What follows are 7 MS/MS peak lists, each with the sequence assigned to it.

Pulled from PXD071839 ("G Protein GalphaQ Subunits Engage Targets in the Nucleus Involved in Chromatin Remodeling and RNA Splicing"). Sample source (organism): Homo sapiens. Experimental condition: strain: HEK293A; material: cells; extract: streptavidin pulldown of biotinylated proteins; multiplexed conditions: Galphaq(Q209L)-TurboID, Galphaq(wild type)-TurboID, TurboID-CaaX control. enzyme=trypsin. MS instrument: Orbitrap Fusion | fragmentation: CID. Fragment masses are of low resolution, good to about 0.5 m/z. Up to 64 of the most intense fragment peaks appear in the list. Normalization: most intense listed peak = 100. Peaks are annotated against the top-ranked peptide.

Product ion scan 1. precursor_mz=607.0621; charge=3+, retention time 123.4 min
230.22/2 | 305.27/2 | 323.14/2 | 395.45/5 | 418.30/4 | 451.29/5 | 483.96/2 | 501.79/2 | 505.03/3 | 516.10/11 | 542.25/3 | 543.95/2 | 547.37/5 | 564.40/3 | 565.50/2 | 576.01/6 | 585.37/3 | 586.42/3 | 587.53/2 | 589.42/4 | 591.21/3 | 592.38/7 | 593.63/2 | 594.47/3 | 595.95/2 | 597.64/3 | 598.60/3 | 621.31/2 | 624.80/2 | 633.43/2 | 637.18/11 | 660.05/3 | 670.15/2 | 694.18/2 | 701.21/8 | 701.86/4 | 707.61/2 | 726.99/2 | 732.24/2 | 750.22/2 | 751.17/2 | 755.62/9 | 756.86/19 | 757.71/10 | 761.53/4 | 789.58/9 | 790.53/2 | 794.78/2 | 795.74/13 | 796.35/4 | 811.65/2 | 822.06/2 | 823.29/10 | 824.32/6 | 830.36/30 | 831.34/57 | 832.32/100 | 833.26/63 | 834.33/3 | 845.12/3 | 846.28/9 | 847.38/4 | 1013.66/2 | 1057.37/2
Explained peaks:
451.29,y1+
789.58,y4+
395.45,y4++
637.18,y8++
701.21,y9++
418.30,b1+
761.53,b4+
516.10,b6++
790.53,y4+ M+1
Likeliest peptide: (tmtpro)-LETLLRPQLK(tmtpro), probability 90%
Monoisotopic mass: 1818.1588 Da; Bond coverage: 5 of 9; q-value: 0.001; Species: Homo sapiens; Order not fixed by the main ion series: T3-L4, L5-R6, P7-L9

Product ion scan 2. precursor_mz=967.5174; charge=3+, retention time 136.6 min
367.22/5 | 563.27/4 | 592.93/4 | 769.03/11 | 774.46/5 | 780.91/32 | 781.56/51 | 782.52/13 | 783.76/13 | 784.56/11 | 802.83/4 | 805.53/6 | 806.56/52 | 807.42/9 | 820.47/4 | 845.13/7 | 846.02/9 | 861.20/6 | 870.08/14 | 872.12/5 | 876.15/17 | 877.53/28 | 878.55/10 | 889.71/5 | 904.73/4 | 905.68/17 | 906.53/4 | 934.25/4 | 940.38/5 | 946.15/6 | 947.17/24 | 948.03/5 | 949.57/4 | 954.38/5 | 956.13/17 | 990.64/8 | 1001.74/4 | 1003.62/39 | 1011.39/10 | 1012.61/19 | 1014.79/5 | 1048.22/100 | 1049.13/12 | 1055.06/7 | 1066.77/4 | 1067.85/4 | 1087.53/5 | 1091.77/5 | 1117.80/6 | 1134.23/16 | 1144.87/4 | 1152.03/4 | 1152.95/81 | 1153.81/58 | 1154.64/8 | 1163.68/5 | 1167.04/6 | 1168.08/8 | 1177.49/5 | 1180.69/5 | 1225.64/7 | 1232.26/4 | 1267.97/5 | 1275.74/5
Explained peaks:
806.56,y4+
877.53,y5+
990.64,y6+
1091.77,y7+
820.47,b12++
870.08,b13++
905.68,b14++
956.13,b15++
1012.61,b16++
1048.22,b17++
1225.64,b20++
947.17,b15-H2O++
1003.62,b6-H2O+ or b16-H2O++
807.42,y4+ M+1
878.55,y5+ M+1
Likeliest peptide: (tmtpro)-GRDDC(cam)LLFEAGTVATLAPEEK(tmtpro), probability 90%
Monoisotopic mass: 2899.5247 Da; Bond coverage: 7 of 20; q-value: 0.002; Species: Homo sapiens; Order not fixed by the main ion series: G1-T12, P18-E20

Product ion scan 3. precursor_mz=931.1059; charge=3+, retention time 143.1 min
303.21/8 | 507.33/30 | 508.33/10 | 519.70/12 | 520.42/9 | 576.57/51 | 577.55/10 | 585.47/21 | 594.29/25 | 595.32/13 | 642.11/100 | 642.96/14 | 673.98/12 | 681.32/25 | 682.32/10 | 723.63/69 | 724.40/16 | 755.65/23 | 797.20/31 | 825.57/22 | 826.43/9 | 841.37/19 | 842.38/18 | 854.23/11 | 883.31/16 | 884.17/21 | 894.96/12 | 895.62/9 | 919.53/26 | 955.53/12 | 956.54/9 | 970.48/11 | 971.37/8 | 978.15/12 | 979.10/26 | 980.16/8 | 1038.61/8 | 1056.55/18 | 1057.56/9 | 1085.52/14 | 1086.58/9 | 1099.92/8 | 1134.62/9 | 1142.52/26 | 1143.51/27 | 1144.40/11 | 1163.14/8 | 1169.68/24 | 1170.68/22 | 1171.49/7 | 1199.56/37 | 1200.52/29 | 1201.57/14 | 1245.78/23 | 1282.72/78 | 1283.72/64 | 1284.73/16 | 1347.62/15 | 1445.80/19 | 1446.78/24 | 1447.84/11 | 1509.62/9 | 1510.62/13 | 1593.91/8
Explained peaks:
303.21,y2+
507.33,y4+
594.29,y5+
681.32,y6+
841.37,y7+
970.48,y8+
1085.52,y9+
1142.52,y10+
1199.56,y11+
673.98,y12++
1509.62,y13+
755.65,y13++
955.53,b6+
1056.55,b7+
1169.68,b8+
585.47,b8++
1282.72,b9+
642.11,b9++
1445.80,b10+
723.63,b10++
797.20,b11++
825.57,b12++
854.23,b13++
1099.92,b17++
1038.61,b7-H2O+
508.33,y4+ M+1
682.32,y6+ M+1
956.54,b6+ M+1
971.37,y8+ M+1
1057.56,b7+ M+1
1086.58,y9+ M+1
1170.68,b8+ M+1
1200.52,y11+ M+1
1283.72,b9+ M+1
Likeliest peptide: (tmtpro)-YSDGDLTLIYFGGDEC(cam)SSGFQR, probability 99%
Monoisotopic mass: 2790.2768 Da; Bond coverage: 14 of 21; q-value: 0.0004; Species: Homo sapiens; Order not fixed by the main ion series: Y1-L6, G19-F20, Q21-R22

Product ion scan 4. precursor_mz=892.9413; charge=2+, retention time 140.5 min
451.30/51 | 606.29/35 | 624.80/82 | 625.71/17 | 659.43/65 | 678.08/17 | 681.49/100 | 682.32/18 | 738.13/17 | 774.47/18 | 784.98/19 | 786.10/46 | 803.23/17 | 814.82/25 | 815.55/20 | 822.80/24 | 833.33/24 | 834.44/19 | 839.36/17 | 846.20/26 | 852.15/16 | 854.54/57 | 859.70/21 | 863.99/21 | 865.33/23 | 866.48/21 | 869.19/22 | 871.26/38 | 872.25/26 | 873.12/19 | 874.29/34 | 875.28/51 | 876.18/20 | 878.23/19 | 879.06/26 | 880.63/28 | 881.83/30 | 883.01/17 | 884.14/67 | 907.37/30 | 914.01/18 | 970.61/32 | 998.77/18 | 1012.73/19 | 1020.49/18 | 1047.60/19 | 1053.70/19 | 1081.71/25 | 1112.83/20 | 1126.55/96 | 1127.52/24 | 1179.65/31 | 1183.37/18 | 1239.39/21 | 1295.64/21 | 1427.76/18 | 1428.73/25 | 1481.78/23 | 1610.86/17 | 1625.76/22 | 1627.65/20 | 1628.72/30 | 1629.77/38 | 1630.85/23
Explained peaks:
659.43,y5+
774.47,y6+
1179.65,y9+
606.29,b2+
1126.55,b6+
1481.78,b9+
1610.86,b10+
854.54,a4+
884.14,p-H2O++
1127.52,b6+ M+1
Likeliest peptide: (tmtpro)-WDEFEDILEER, probability 98%
Monoisotopic mass: 1783.8589 Da; Bond coverage: 5 of 10; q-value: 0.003; Species: Homo sapiens; Order not fixed by the main ion series: W1-D2, E3-E5, I7-E9

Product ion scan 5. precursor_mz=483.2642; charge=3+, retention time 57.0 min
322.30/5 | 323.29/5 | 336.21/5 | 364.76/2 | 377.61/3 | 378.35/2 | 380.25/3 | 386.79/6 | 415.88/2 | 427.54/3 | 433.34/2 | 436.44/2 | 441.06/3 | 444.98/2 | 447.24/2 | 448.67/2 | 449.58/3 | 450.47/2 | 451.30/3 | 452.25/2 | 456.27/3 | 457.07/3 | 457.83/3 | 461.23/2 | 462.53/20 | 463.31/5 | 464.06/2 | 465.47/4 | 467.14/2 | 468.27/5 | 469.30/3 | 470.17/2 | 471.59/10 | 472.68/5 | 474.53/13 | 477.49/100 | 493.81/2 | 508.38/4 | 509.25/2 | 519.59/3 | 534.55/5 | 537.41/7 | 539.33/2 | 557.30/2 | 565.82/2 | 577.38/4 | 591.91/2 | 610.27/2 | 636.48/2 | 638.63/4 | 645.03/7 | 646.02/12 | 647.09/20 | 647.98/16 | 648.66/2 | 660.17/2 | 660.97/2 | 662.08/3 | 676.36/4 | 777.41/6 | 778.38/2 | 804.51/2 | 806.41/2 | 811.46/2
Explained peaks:
462.53,y4+
577.38,y5+
676.36,y6+
777.41,y7+
477.49,p-H2O+++
778.38,y7+ M+1
Likeliest peptide: (tmtpro)-QTHTVDSLSR, probability 98%
Monoisotopic mass: 1446.7751 Da; Bond coverage: 4 of 9; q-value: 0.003; Species: Homo sapiens; Order not fixed by the main ion series: Q1-H3, S7-R10

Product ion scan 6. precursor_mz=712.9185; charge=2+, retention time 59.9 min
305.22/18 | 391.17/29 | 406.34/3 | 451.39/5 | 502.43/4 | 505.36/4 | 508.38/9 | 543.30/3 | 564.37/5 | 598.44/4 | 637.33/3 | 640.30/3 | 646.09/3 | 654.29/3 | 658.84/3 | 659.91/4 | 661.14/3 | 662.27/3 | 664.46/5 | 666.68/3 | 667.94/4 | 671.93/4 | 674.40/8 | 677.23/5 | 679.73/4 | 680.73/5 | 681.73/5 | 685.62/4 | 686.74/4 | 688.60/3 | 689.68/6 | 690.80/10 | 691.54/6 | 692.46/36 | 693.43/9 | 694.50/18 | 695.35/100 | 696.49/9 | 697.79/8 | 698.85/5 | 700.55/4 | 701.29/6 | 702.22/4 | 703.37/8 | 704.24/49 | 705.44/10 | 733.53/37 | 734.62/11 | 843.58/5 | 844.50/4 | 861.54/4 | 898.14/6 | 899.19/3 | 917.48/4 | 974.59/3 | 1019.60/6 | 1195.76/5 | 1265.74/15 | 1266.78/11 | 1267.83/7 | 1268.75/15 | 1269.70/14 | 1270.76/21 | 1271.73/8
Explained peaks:
451.39,y1+
508.38,y2+
733.53,y4+
861.54,y5+
1019.60,y7+
406.34,b1+
564.37,b3+
692.46,b4+
917.48,b6+
974.59,b7+
843.58,y5-H2O+
674.40,b4-H2O+
664.46,a4+
704.24,p-H2O++
693.43,b4+ M+1
734.62,y4+ M+1
Likeliest peptide: (tmtpro)-TGTQPQGK(tmtpro), probability 95%
Monoisotopic mass: 1423.8280 Da; Bond coverage: 5 of 7; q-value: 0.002; Species: Homo sapiens; Order not fixed by the main ion series: G2-T3, P5-Q6

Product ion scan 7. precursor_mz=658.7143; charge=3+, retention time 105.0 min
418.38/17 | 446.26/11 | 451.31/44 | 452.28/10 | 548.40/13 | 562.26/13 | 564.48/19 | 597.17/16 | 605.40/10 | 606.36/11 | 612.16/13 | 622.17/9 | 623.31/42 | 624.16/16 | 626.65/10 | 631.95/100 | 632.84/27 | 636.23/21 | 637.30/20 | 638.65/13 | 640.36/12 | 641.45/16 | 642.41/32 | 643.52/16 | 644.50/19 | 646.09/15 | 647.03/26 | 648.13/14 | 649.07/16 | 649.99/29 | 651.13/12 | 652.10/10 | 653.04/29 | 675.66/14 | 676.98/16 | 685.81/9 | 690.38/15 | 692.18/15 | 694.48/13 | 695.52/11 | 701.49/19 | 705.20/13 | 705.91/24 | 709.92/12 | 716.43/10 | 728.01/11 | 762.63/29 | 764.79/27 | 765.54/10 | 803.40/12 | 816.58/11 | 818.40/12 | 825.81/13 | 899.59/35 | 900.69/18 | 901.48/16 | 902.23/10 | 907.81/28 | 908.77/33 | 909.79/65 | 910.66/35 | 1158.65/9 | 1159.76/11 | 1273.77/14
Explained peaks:
451.31,y1+
564.48,y2+
701.49,y3+
816.58,y4+
562.26,b2+
803.40,b4+
1158.65,b7+
1273.77,b8+
705.91,b9++
653.04,p-H2O+++
452.28,y1+ M+1
Likeliest peptide: (tmtpro)-EQIQNQLDHLK(tmtpro), probability 99%
Monoisotopic mass: 1973.1191 Da; Bond coverage: 6 of 10; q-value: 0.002; Species: Homo sapiens; Order not fixed by the main ion series: E1-Q2, I3-Q4, N5-L7